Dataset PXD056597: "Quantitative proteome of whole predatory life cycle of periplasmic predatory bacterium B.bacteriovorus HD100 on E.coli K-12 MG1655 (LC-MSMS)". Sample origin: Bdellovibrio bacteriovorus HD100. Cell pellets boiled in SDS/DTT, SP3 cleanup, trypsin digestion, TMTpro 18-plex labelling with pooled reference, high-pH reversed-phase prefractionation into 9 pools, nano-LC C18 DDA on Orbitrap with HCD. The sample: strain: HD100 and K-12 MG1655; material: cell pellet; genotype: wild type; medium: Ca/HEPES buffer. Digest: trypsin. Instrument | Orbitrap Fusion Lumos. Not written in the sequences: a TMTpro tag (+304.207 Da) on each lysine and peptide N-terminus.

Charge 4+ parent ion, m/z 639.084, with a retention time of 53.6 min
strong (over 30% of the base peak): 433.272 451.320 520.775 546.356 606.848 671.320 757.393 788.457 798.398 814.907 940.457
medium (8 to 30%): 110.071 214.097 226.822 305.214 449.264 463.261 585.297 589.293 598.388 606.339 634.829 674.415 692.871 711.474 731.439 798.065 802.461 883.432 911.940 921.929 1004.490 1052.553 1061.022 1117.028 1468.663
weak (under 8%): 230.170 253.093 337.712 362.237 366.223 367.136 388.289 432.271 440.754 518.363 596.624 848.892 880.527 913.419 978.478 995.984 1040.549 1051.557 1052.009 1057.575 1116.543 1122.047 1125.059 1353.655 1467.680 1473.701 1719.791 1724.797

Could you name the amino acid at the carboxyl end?
K, lysine.

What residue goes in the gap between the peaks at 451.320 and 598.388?
A gap of 147.068 fits phenylalanine (F), residue mass 147.068.

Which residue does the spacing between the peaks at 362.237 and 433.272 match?
They sit 71.035 apart, and that matches alanine (A) (residue mass 71.037).

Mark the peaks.
- 110.071: immonium H
- 253.093: int HD
- 305.214: whole tag
- 362.237: b_1
- 367.136: int GGHD
- 433.272: b_2
- 451.320: y_1
- 463.261: b_7++
- 518.363: a_3
- 520.775: b_8++
- 546.356: b_3
- 585.297: b_9++
- 589.293: y_12+++
- 598.388: y_2
- 606.848: y_7++
- 634.829: parent-NH3++++
- 671.320: b_11++
- 674.415: b_4
- 692.871: y_9++
- 711.474: y_3
- 731.439: b_5
- 757.393: y_10++
- 788.457: b_6
- 814.907: y_11++
- 848.892: b_14-NH3++
- 883.432: y_12++
- 911.940: y_13++
- 913.419: b_15-NH3++
- 921.929: b_15++
- 940.457: y_14++
- 978.478: b_16++
- 1004.490: y_15++
- 1040.549: b_8
- 1052.009: b_17++
- 1061.022: y_16++

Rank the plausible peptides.
GALQGGHDEGDSREELFK [99%]

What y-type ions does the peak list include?
y1, y2, y3, y7, y9, y10, y11, y12, y13, y14, y15 and y16.

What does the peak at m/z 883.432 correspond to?
It is y_12++ at m/z 883.432: the last 12 residues (HDEGDSREELFK), charge 2+.